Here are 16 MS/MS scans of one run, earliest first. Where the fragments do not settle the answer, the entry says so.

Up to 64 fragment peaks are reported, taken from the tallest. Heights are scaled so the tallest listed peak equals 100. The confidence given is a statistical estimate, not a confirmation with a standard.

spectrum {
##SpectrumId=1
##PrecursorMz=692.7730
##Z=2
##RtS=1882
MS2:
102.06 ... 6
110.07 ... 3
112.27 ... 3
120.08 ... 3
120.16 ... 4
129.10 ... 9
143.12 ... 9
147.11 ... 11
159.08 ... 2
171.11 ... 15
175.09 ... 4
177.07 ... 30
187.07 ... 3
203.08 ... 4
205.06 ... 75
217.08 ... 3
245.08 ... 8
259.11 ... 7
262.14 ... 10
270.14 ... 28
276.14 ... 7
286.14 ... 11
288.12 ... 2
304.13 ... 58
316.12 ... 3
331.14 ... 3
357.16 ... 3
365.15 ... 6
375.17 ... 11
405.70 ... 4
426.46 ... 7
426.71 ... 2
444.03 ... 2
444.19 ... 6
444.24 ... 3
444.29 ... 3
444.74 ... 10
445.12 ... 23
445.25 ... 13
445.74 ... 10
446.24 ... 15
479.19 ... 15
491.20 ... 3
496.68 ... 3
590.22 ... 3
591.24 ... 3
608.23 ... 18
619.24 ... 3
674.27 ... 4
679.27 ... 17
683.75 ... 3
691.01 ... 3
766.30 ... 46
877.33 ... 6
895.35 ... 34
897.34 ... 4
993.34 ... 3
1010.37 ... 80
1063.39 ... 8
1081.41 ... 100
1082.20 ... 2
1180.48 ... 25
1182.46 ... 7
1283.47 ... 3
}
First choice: TCVADESAENCDK (0.99)
Mods: none
Species: Homo sapiens
Peak labels: 102.06 = Imm-E, 129.10 = y1-18, 143.12 = int. VA-28, 147.11 = y1, 159.08 = int. SA, 171.11 = int. VA, 175.09 = int. CV-28, 177.07 = a2, 187.07 = int. AD, 203.08 = int. CV, 205.06 = b2, 217.08 = int. ES, 245.08 = int. DE, 262.14 = y2, 276.14 = a3, 288.12 = int. ESA, 304.13 = b3, 357.16 = b4-18, 365.15 = y3, 375.17 = b4, 479.19 = y4, 496.68 = y9-18^2, 590.22 = y5-18, 591.24 = a6, 608.23 = y5, 619.24 = b6, 679.27 = y6, 766.30 = y7, 877.33 = y8-18, 895.35 = y8, 993.34 = y9-17, 1010.37 = y9, 1063.39 = y10-18, 1081.41 = y10, 1180.48 = y11

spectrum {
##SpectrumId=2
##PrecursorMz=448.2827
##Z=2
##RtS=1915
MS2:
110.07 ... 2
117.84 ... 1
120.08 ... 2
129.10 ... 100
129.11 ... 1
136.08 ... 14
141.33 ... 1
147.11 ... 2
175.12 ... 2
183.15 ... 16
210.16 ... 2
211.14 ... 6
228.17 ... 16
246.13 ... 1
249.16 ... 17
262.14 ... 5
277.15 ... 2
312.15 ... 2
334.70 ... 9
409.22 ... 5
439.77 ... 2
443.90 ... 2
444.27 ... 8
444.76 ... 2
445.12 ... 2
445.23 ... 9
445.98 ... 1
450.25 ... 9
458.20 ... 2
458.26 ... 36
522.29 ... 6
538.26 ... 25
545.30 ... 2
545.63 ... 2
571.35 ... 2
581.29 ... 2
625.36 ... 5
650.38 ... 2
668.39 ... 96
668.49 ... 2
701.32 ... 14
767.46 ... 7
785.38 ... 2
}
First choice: KVPLPVDK (0.99)
Mods: none
Species: Homo sapiens
Peak labels: 129.10 = y1-18, 147.11 = y1, 210.16 = b2-18, 211.14 = b2-17, 228.17 = b2, 262.14 = y2, 312.15 = int. PVD, 334.70 = y6^2, 439.77 = prec-17^2, 458.26 = y4, 522.29 = int. PLPVD, 571.35 = y5, 650.38 = y6-18, 668.39 = y6, 767.46 = y7

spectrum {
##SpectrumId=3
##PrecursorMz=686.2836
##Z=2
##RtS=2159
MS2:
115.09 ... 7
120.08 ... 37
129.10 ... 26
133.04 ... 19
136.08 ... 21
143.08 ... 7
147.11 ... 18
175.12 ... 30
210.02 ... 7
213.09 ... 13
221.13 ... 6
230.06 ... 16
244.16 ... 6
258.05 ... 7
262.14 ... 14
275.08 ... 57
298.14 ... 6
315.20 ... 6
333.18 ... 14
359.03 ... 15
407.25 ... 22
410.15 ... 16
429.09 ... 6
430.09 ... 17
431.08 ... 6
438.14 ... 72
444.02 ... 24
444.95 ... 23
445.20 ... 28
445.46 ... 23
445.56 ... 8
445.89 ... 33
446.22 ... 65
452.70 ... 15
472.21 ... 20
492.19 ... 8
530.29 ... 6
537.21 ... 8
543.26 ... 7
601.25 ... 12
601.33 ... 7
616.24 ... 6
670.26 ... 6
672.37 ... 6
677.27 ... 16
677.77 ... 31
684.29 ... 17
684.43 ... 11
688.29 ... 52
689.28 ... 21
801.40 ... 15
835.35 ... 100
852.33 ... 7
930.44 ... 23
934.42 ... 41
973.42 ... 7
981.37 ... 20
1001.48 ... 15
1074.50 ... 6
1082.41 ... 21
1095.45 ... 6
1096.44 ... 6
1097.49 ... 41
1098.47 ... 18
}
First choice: C[Carbamidomethyl]NYVFSEHC[Carbamidomethyl]R (0.99)
Mods: carbamidomethylation on C1 and carbamidomethylation on C9
Species: Homo sapiens
Peak labels: 120.08 = Imm-F, 133.04 = a1, 136.08 = Imm-Y, 175.12 = y1, 258.05 = b2-17, 275.08 = b2, 410.15 = a3, 438.14 = b3, 472.21 = y3, 537.21 = b4, 601.25 = y4, 670.26 = y5-18, 677.27 = prec-18^2, 677.77 = prec-17^2, 684.29 = b5, 688.29 = y5, 835.35 = y6, 934.42 = y7, 1097.49 = y8

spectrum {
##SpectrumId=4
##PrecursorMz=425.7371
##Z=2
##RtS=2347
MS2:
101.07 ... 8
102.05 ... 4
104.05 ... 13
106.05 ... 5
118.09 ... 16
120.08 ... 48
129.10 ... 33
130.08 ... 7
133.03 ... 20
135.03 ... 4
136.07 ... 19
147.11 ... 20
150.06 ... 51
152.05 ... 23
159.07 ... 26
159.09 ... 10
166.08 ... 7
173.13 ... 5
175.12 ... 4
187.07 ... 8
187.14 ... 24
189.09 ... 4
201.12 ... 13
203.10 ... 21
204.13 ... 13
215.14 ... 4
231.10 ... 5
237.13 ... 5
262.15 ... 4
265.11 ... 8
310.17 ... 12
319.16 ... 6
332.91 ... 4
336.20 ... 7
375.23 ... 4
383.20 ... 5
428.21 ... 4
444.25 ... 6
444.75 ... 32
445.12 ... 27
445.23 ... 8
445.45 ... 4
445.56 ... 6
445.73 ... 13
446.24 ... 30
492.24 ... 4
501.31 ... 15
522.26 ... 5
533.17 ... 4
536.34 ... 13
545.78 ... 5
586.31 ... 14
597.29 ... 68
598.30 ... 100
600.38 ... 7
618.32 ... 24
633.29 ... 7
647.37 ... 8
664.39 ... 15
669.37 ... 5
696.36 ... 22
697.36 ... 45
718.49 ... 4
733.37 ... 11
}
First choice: DAQILYK (0.80)
Peak labels: 101.07 = Imm-Q, 129.10 = y1-18, 130.08 = y1-17, 136.07 = Imm-Y, 147.11 = y1, 159.07 = a2, 187.07 = b2, 310.17 = y2, 428.21 = b4, 536.34 = y4, 647.37 = y5-17, 664.39 = y5

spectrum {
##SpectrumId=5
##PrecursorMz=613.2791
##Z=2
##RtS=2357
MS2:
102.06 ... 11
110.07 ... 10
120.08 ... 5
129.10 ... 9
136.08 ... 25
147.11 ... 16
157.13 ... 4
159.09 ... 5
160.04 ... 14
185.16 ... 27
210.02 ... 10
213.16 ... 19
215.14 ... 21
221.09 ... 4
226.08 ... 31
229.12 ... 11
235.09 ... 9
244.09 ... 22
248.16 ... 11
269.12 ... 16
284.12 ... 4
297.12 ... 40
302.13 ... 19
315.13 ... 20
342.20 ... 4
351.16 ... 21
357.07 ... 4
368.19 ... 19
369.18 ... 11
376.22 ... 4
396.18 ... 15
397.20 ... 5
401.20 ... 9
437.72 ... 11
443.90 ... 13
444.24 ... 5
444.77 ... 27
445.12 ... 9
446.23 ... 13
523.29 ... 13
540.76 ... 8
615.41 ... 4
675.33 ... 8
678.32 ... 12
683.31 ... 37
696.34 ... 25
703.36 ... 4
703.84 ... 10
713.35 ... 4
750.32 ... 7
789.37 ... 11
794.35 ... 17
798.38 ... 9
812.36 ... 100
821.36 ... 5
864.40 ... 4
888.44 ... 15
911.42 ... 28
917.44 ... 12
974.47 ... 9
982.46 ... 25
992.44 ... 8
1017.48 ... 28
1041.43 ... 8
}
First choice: ENAVEC[Carbamidomethyl]FQTK (0.99)
Mods: carbamidomethylation on C6
Species: Homo sapiens
Peak labels: 102.06 = a1, 120.08 = Imm-F, 129.10 = y1-18, 147.11 = y1, 226.08 = b2-18, 229.12 = int. VE, 244.09 = b2, 248.16 = y2, 297.12 = b3-18, 315.13 = b3, 376.22 = y3, 396.18 = b4-18, 523.29 = y4, 683.31 = y5, 794.35 = y6-18, 812.36 = y6, 911.42 = y7, 982.46 = y8

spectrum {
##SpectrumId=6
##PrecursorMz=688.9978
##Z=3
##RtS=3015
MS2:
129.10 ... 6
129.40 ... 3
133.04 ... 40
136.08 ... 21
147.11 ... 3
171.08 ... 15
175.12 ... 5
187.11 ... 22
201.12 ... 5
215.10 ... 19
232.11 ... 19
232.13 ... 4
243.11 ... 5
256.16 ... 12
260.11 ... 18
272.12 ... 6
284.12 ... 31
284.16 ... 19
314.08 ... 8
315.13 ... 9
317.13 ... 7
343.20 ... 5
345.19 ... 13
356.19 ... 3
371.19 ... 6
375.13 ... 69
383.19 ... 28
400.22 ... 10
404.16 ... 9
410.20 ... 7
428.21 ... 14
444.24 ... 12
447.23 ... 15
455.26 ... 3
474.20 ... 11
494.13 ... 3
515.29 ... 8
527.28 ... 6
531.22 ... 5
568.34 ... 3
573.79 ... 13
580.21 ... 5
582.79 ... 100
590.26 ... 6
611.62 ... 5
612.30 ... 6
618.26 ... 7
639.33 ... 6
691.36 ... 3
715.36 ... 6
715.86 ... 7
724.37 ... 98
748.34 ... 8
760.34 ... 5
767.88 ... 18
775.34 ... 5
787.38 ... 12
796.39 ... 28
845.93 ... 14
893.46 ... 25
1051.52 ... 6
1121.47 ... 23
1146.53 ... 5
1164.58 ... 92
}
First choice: DVC[Carbamidomethyl]VGSP[Oxidation]GIP[Oxidation]GTPGSHGLP[Oxidation]GR (0.70)
Peak labels: 133.04 = Imm-C(cam), 171.08 = int. P[Oxidation]G, 175.12 = y1, 187.11 = a2, 215.10 = b2, 232.11 = int. VC[Carbamidomethyl]-28, 260.11 = int. VC[Carbamidomethyl], 272.12 = int. P[Oxidation]GT, 284.16 = int. P[Oxidation]GI, 315.13 = int. GSP[Oxidation]G, 317.13 = int. C[Carbamidomethyl]VG, 345.19 = y3, 371.19 = int. SP[Oxidation]GI, 375.13 = b3, 404.16 = int. C[Carbamidomethyl]VGS, 447.23 = y9^2, 474.20 = b4, 515.29 = y5, 531.22 = b5, 573.79 = y12-18^2, 582.79 = y12^2, 590.26 = a6, 618.26 = b6, 639.33 = y13^2, 715.36 = y15-18^2, 715.86 = y15-17^2, 724.37 = y15^2, 767.88 = y16^2, 787.38 = y17-18^2, 845.93 = y18^2, 893.46 = y9, 1051.52 = y11, 1164.58 = y12

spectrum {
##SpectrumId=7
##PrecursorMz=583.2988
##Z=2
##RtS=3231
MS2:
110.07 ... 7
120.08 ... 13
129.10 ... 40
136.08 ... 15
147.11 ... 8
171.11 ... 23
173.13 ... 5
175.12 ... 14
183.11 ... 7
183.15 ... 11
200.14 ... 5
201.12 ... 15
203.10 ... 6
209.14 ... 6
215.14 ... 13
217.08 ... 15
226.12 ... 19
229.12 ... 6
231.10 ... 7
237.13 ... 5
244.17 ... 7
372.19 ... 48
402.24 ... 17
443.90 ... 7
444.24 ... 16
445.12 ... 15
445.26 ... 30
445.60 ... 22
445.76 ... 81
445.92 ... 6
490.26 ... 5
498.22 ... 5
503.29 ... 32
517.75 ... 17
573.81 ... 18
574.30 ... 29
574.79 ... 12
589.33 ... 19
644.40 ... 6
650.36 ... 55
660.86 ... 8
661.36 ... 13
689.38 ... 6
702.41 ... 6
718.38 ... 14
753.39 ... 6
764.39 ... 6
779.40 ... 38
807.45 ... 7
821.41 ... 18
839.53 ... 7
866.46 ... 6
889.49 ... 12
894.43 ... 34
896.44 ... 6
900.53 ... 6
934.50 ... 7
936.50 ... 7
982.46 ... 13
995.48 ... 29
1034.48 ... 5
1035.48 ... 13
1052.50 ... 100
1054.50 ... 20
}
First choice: IGTDEFTLNR (0.99)
Mods: none
Species: Homo sapiens
Peak labels: 120.08 = Imm-F, 171.11 = b2, 175.12 = y1, 215.14 = int. TL, 217.08 = int. TD, 244.17 = a3, 402.24 = y3, 498.22 = b5-18, 503.29 = y4, 517.75 = y9-18^2, 574.30 = prec-18^2, 574.79 = prec-17^2, 650.36 = y5, 779.40 = y6, 894.43 = y7, 995.48 = y8, 1035.48 = y9-17, 1052.50 = y9

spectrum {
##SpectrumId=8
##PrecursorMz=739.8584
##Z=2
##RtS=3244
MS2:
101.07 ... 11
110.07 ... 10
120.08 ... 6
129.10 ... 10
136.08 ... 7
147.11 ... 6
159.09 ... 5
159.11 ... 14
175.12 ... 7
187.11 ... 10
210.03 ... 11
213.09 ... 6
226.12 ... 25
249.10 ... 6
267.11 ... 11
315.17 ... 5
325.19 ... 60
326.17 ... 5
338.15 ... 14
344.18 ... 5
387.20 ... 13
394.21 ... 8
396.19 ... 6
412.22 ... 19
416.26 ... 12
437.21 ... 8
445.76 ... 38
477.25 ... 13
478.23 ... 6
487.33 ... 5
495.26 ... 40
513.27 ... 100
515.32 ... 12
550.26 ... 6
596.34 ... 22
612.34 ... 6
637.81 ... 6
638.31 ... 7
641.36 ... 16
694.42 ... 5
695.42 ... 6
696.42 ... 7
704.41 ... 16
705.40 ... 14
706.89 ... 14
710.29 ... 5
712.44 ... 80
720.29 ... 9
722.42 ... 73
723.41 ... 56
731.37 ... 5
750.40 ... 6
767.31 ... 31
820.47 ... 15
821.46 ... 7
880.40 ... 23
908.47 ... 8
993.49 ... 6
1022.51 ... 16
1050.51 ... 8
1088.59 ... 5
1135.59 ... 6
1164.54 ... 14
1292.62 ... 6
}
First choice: SVQNGLLGC[Carbamidomethyl]YPDR (0.99)
Mods: carbamidomethylation on C9
Species: Homo sapiens
Peak labels: 101.07 = Imm-Q, 136.08 = Imm-Y, 159.11 = a2, 175.12 = y1, 187.11 = b2, 315.17 = b3, 387.20 = y3, 550.26 = y4, 637.81 = y11-18^2, 638.31 = y11-18^2 isotope, 710.29 = y5, 767.31 = y6, 880.40 = y7, 993.49 = y8, 1050.51 = y9, 1164.54 = y10, 1292.62 = y11

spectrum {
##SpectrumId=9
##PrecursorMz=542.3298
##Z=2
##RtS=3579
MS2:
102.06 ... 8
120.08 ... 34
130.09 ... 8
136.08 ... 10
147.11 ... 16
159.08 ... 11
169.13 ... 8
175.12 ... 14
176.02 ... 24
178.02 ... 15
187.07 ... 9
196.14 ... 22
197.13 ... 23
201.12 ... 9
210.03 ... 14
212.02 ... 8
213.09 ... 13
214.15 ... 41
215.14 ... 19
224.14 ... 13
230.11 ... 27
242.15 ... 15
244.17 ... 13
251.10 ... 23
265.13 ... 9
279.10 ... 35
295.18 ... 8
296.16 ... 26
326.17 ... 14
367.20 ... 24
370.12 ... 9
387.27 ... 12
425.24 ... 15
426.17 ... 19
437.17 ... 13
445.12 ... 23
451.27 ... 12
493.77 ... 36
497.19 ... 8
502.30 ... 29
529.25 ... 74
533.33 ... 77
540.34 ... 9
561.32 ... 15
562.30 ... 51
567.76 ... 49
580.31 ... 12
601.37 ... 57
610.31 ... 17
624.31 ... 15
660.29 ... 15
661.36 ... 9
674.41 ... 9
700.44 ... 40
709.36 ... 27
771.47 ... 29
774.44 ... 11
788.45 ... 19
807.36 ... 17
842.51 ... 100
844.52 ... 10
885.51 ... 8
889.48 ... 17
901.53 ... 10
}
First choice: QIAAVVDVIR (0.99)
Mods: none
Species: Homo sapiens
Peak labels: 175.12 = y1, 214.15 = a2, 224.14 = b2-18, 242.15 = b2, 295.18 = b3-18, 296.16 = b3-17, 367.20 = b4-17, 387.27 = y3, 502.30 = y4, 533.33 = prec-18^2, 601.37 = y5, 700.44 = y6, 771.47 = y7, 842.51 = y8

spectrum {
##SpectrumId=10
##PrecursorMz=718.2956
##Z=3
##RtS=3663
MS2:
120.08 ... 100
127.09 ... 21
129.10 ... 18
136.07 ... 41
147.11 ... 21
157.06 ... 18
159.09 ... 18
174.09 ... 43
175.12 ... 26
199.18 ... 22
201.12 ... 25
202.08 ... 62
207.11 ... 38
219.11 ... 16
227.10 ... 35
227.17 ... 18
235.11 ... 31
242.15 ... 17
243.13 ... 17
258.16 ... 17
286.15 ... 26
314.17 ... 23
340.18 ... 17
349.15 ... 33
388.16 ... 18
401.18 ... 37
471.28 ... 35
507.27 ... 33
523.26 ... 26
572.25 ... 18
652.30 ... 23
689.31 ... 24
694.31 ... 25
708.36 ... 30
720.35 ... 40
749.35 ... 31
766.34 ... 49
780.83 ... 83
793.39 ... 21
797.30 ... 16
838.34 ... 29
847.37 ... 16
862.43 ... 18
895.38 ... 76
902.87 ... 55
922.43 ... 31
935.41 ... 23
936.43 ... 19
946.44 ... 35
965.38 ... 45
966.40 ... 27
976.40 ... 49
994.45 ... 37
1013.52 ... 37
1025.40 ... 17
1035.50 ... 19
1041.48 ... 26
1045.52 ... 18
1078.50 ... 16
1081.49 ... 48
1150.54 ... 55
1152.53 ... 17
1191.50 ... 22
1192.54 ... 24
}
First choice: NSFEDPC[Carbamidomethyl]SLSVENENYAR, carrying a sodium ion in place of a proton (+21.982 Da) at an undetermined site (0.90)
Species: Homo sapiens
Peak labels: 120.08 = Imm-F, 136.07 = Imm-Y, 174.09 = a2, 175.12 = y1, 202.08 = b2, 349.15 = b3, 523.26 = y4, 652.30 = y5, 766.34 = y6, 838.34 = y14^2, 895.38 = y7, 902.87 = y15^2, 976.40 = y16^2, 994.45 = y8, 1081.49 = y9

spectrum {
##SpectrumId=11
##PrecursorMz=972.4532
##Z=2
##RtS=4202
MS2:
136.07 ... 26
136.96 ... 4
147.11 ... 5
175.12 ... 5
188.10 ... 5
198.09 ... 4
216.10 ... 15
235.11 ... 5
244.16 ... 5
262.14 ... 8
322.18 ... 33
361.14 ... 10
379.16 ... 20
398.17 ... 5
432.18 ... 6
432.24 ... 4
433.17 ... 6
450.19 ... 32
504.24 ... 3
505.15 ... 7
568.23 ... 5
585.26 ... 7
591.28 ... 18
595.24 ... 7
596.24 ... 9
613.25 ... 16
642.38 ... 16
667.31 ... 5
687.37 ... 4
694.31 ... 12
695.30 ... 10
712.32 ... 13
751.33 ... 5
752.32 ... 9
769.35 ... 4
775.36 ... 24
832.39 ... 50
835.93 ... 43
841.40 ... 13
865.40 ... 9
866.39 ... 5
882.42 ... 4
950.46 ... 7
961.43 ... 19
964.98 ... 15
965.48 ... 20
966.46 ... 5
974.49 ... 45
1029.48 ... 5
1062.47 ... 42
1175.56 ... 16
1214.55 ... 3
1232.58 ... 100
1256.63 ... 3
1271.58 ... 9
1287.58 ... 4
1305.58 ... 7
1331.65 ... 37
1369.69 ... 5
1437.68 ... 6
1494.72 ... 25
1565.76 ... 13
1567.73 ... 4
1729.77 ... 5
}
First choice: NTYAYVGLTEGPSPGDFR (0.99)
Mods: none
Peak labels: 136.07 = Imm-Y, 175.12 = y1, 188.10 = a2, 198.09 = b2-18, 216.10 = b2, 235.11 = int. YA, 322.18 = y2, 361.14 = b3-18, 379.16 = b3, 398.17 = int. YAY, 432.18 = b4-18, 433.17 = b4-17, 450.19 = b4, 585.26 = a5, 591.28 = y5, 595.24 = b5-18, 613.25 = b5, 694.31 = b6-18, 695.30 = b6-17, 712.32 = b6, 751.33 = b7-18, 752.32 = b7-17, 769.35 = b7, 775.36 = y7, 832.39 = y8, 865.40 = b8-17, 961.43 = y9, 966.46 = b9-17, 1062.47 = y10, 1175.56 = y11, 1232.58 = y12, 1331.65 = y13, 1494.72 = y14, 1565.76 = y15

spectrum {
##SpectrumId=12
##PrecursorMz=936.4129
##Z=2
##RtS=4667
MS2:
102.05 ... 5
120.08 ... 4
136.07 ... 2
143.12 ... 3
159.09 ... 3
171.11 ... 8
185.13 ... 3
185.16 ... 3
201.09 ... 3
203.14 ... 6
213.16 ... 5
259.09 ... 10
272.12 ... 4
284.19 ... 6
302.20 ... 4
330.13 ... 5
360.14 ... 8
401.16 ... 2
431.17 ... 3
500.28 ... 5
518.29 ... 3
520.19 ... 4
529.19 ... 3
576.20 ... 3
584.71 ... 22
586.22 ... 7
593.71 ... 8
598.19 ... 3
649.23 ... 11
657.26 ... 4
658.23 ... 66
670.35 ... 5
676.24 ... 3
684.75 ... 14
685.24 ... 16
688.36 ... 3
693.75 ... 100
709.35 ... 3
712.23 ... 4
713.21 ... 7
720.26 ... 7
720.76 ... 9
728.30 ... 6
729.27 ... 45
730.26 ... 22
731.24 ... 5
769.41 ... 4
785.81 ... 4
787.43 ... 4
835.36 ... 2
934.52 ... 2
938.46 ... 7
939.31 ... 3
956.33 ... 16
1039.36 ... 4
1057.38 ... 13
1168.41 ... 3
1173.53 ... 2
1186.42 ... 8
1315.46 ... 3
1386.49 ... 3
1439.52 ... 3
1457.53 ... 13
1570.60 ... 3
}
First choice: QPNC[Carbamidomethyl]DDPETEEAALVAI (0.99)
Mods: carbamidomethylation on C4
Species: Homo sapiens
Peak labels: 102.05 = Imm-E, 185.13 = y2-18, 203.14 = y2, 272.12 = int. EAA, 284.19 = y3-18, 302.20 = y3, 330.13 = int. EEA, 360.14 = int. ETE, 401.16 = int. EEAA, 431.17 = int. TEEA, 598.19 = b5-17, 657.26 = int. PETEEA, 712.23 = b6-18, 713.21 = b6-17, 956.33 = b8, 1039.36 = b9-18, 1057.38 = b9, 1168.41 = b10-18, 1186.42 = b10, 1315.46 = b11, 1386.49 = b12, 1439.52 = b13-18, 1457.53 = b13, 1570.60 = b14

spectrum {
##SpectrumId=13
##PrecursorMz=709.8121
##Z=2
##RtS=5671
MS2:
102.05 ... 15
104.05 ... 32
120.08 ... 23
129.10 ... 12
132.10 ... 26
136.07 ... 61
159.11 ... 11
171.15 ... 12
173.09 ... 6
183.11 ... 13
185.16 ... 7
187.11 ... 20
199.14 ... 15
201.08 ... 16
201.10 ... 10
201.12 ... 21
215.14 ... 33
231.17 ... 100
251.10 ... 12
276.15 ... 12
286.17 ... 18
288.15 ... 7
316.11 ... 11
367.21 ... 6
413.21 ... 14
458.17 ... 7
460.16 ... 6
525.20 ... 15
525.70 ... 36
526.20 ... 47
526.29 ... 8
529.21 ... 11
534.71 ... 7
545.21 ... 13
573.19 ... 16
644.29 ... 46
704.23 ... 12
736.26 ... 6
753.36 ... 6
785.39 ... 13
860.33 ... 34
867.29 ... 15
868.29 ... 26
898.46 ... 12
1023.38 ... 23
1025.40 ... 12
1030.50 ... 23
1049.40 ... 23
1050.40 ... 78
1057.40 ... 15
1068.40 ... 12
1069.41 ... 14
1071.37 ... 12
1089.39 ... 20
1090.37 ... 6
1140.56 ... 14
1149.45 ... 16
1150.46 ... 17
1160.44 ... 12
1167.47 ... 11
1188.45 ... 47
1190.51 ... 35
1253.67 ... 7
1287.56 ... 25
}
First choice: MPC[Carbamidomethyl]AELVREPGC[Carbamidomethyl] (0.45)
Peak labels: 102.05 = Imm-E, 104.05 = Imm-M, 201.10 = a2, 460.16 = b4, 644.29 = y11^2, 1030.50 = y9, 1190.51 = y10, 1287.56 = y11

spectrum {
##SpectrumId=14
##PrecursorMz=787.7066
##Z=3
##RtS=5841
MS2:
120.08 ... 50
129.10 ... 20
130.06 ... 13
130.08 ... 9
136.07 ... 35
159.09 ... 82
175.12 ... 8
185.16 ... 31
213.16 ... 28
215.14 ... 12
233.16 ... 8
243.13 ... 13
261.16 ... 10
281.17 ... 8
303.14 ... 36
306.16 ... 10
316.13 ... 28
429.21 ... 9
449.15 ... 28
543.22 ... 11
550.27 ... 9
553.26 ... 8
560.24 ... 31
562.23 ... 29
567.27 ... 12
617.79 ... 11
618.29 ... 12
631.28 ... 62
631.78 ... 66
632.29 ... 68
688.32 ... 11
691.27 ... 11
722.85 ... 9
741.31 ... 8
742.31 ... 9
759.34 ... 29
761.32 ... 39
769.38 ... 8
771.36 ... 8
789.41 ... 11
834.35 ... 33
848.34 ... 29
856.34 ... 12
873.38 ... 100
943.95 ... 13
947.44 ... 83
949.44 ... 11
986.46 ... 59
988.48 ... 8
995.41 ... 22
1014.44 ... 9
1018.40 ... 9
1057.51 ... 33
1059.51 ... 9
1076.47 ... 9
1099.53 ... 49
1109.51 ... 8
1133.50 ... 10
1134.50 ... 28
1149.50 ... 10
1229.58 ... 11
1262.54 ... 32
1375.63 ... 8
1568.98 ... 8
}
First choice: SM[Oxidation]GGKEDLIWELLNQAQEHF (0.99)
Mods: oxidation on M2
Species: Homo sapiens
Peak labels: 120.08 = Imm-F, 159.09 = Imm-W, 215.14 = int. EL-28, 243.13 = int. EL, 303.14 = y2, 316.13 = int. WE, 429.21 = int. IWE, 543.22 = y4-17, 550.27 = y9^2, 560.24 = y4, 567.27 = b10^2, 631.28 = y5, 631.78 = b11^2, 632.29 = b11^2 isotope, 688.32 = b12^2, 742.31 = y6-17, 759.34 = y6, 834.35 = b8, 856.34 = y7-17, 873.38 = y7, 947.44 = b9, 986.46 = y8, 1099.53 = y9, 1133.50 = b10, 1262.54 = b11, 1375.63 = b12

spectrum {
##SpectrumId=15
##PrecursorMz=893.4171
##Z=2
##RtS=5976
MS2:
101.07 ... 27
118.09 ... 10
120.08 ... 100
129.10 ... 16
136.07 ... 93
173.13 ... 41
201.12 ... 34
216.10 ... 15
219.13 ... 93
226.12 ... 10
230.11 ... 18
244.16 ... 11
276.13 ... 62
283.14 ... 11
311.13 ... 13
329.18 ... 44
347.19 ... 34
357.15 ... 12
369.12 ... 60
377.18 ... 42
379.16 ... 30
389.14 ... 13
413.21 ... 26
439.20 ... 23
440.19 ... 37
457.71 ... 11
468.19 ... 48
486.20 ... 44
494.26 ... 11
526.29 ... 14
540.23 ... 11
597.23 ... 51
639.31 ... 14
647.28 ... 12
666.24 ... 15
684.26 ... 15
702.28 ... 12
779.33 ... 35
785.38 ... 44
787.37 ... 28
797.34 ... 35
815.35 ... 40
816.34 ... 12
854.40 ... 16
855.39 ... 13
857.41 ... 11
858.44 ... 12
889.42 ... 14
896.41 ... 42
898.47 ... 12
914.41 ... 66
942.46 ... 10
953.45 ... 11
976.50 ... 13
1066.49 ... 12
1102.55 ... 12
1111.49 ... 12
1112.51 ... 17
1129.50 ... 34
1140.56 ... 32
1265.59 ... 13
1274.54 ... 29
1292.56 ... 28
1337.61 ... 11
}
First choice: EPC[Carbamidomethyl]VESLVSQYFQTV (0.99)
Mods: carbamidomethylation on C3
Species: Homo sapiens
Peak labels: 101.07 = Imm-Q, 118.09 = y1, 120.08 = Imm-F, 136.07 = Imm-Y, 201.12 = y2-18, 216.10 = int. SQ, 219.13 = y2, 230.11 = int. QT, 276.13 = int. FQ, 283.14 = int. YF-28, 311.13 = int. YF, 329.18 = y3-18, 347.19 = y3, 357.15 = int. PC[Carbamidomethyl]V, 369.12 = b3-18, 377.18 = int. FQT, 379.16 = int. SQY, 389.14 = int. C[Carbamidomethyl]VE, 468.19 = b4-18, 486.20 = b4, 494.26 = y4, 597.23 = b5-18, 639.31 = y5-18, 684.26 = b6-18, 702.28 = b6, 785.38 = y6, 797.34 = b7-18, 815.35 = b7, 854.40 = y7-18, 855.39 = y7-17, 896.41 = b8-18, 914.41 = b8, 953.45 = y8-18, 1111.49 = b10-18, 1129.50 = b10, 1274.54 = b11-18, 1292.56 = b11

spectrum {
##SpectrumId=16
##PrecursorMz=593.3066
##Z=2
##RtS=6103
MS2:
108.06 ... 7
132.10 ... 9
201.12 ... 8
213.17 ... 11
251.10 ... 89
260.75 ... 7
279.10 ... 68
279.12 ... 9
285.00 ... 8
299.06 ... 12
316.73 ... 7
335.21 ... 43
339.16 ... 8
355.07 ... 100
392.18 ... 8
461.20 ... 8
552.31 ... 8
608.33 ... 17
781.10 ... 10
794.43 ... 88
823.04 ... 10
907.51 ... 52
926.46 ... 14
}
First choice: not identified

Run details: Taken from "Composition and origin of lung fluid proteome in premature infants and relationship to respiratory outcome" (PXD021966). The sample material stems from Homo sapiens. Sample details: material: tracheal aspirate; clinical group: intubated premature infant with lung injury. Protease for the digest: trypsin. Mass spectrometer: Q Exactive. Fragmentation method: HCD.